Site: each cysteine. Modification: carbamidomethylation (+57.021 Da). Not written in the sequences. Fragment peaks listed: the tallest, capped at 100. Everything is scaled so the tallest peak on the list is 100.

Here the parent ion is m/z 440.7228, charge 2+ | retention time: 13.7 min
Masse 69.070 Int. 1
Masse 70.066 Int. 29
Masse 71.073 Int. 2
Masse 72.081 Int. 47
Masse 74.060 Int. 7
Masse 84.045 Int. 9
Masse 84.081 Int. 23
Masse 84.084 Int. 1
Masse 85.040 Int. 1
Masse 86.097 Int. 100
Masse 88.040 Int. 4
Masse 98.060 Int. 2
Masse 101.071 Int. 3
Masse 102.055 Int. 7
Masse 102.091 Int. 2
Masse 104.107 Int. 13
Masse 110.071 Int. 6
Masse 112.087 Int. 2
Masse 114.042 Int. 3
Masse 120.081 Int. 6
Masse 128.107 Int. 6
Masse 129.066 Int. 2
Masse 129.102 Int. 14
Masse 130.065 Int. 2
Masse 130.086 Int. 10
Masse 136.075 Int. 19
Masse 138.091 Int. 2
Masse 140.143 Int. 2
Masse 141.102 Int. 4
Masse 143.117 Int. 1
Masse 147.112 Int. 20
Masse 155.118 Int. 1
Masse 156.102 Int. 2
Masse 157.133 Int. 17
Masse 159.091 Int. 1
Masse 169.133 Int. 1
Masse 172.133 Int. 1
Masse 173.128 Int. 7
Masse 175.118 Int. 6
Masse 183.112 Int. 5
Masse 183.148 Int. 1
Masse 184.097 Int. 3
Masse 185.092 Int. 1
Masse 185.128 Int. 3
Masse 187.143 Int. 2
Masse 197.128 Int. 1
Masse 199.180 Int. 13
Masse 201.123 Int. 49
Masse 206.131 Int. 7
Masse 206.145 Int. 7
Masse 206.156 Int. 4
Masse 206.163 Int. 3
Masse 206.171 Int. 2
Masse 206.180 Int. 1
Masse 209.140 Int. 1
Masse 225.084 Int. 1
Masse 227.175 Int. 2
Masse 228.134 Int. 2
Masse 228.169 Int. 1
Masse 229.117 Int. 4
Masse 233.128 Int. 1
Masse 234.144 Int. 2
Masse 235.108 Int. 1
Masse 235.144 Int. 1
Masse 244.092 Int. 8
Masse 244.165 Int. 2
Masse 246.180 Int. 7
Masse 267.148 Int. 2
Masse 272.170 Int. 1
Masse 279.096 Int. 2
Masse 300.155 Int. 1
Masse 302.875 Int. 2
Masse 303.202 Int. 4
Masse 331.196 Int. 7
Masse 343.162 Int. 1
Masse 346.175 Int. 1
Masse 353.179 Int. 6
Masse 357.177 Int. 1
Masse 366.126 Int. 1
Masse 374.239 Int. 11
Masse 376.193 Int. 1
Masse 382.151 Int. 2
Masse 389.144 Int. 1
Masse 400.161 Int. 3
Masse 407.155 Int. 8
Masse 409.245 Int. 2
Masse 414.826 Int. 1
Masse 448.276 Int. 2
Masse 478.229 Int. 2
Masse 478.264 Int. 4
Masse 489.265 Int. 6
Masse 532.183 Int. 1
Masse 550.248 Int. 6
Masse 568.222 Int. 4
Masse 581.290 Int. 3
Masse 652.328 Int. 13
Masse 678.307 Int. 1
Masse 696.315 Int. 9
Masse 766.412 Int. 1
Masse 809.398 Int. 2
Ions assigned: 147.112: y1 +K | 234.144: y2 +S | 331.196: y3 +P | 581.290: y5 +LD(na) | 696.315: y6 +D | 809.398: y7 +L | 185.128: b2 +AL | 300.155: b3 +D | 550.248: b5 +LD(na) | 129.102: y1-H2O | 130.086: y1-NH3 | 678.307: y6-H2O | 157.133: a2 | 366.126: internal DLD(na) | 70.066: imm(P) | 84.081: imm(K-NH3) | 86.097: imm(L/I) | 88.040: imm(D)
Ranking:
#1 ALDLDPSK with a sodium ion in place of a proton (+21.982 Da); the site is not settled - 0.75

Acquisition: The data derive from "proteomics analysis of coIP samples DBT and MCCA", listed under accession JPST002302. The sample under study is from Mus musculus. Sample details: treatment: anti-MCCA antibody pull-down. Cleaved with trypsin. Measured on Q Exactive (HCD).